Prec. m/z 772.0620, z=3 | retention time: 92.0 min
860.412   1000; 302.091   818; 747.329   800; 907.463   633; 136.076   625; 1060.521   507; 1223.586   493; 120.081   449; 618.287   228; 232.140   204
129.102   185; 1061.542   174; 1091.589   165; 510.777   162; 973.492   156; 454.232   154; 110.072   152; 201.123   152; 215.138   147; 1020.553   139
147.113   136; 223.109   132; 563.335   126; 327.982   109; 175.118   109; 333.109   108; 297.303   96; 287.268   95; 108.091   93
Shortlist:
- LHNVVDTQIAYSLIEEQEGR 99%
Formula: C100H160N28O35
Monoisotopic mass: 2313.1601 Da
Precursor error: +1.8 ppm
Explained intensity: 72%
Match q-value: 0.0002
Residues the ladder does not order: L1-V5, D6-Q8, E16-E18
Peaks accounted for: 860.412 -> y7, 747.329 -> y6, 907.463 -> b8, 136.076 -> imm. Y, 1060.521 -> y9, 1223.586 -> y10, 618.287 -> y5, 232.140 -> y2, 1061.542 -> b19-H2O++, 1091.589 -> b10, 510.777 -> b9++, 973.492 -> y8, 454.232 -> b8++, 110.072 -> imm. H, 201.123 -> internal-SL, 1020.553 -> b9, 563.335 -> b5, 175.118 -> y1

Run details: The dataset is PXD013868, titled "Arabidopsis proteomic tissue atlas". Sample species: Arabidopsis thaliana. Conditions of this sample: strain: Columbia-0; genotype: wild type. Enzymatic digestion was performed using trypsin. Instrument used: Q Exactive HF. Fragmentation used: HCD.